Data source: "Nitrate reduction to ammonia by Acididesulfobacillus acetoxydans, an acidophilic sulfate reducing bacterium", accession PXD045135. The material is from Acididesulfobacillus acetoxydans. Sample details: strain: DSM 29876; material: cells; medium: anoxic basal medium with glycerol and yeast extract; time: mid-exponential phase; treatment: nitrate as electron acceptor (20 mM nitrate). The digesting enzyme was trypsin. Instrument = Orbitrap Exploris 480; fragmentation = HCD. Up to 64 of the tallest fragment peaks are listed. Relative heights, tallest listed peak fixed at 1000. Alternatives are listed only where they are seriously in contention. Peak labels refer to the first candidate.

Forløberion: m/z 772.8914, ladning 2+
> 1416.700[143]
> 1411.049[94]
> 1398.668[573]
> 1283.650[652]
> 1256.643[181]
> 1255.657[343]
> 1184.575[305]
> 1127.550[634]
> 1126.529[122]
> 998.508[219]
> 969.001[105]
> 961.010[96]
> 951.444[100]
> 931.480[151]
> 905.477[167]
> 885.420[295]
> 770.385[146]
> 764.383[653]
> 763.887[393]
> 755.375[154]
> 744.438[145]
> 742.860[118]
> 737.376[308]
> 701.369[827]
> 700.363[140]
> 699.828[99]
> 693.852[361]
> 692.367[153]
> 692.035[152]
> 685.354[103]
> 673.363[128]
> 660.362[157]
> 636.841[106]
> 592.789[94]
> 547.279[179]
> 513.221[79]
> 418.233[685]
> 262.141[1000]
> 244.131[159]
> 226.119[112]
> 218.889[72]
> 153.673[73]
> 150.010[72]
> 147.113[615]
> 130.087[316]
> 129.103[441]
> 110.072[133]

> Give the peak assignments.
147.113 is y1 +K; 262.141 is y2 +D; 418.233 is y4 +GV; 547.279 is y5 +E; 660.362 is y6 +L; 931.480 is y8 +RD; 636.841 is y12 2+; 693.852 is y13 2+ +N; 737.376 is y14 2+ +S; 770.385 is b8; 885.420 is b9 +D; 998.508 is b10 +L; 1127.550 is b11 +E; 1184.575 is b12 +G; 592.789 is b12 2+; 1283.650 is b13 +V; 1398.668 is b14 +D; 699.828 is b14 2+; 129.103 is y1-H2O; 130.087 is y1-NH3; 244.131 is y2-H2O; 1255.657 is y12-NH3; 685.354 is y13-NH3 2+; 763.887 is precursor-H2O 2+; 764.383 is precursor-NH3 2+

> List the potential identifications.
ASNGGNIRDLEGVDK, 0.99

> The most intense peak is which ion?
For m/z 262.141, the assignment is y2: the last 2 residues (DK), charge 1+.

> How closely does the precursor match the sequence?
The m/z calculates to 772.8868, so the error is +6.0 ppm.

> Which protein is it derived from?
1,3-propanediol dehydrogenase (DEACI_0773, A0A8S0VVU0), residues 115 to 129.